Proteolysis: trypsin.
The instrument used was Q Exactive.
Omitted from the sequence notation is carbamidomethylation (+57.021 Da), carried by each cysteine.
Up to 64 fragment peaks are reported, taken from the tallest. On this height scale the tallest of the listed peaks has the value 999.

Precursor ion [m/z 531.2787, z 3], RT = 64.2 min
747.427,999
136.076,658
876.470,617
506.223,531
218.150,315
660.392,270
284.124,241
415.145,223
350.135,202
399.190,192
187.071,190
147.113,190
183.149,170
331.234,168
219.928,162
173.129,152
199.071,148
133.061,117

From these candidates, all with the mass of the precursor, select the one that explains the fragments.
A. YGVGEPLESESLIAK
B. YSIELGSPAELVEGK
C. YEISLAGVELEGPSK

Option: A; peptide: YGVGEPLESESLIAK. Number of matched b and y ions: 7 for A, 1 for B and 1 for C.

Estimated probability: 0.99
Peak identities:
ion	m/z
immonium Y	136.076
y1	147.113
internal-GE	187.071
y2	218.150
internal-GEP	284.124
y3	331.234
b5	506.223
y6	660.392
y7	747.427
y8	876.470